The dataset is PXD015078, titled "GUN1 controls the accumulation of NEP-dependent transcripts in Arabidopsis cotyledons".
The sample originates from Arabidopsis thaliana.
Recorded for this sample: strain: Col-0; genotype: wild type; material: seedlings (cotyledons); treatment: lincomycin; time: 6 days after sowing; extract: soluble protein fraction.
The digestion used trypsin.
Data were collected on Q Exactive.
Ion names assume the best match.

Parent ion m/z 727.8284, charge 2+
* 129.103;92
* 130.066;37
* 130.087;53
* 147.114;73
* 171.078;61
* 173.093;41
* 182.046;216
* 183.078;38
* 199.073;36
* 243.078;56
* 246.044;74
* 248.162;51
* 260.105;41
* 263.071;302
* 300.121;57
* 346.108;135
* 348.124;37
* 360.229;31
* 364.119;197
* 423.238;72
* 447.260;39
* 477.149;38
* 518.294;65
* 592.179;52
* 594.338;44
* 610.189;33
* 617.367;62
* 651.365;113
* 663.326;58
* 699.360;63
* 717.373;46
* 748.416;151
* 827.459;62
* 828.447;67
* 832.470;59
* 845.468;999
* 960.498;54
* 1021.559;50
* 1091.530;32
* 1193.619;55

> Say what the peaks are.
mz,ion
147.11,y1
360.23,y3
594.34,y5
651.37,y6
748.42,y7
845.47,y8
423.24,y8(2+)
960.50,y9
1091.53,y10
263.07,b2
364.12,b3
610.19,b5
129.10,y1-H2O
130.09,y1-NH3
828.45,y8-NH3
199.07,b2-CH4SO
300.12,b3-CH4SO
346.11,b3-H2O
477.15,b4-H2O
592.18,b5-H2O
348.12,int(TMD)

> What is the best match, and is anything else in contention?
DM(ox)TMDPPGPHNVK
Probability: 0.99

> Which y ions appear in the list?
y1, y3, y5, y6, y7, y8, y9 and y10.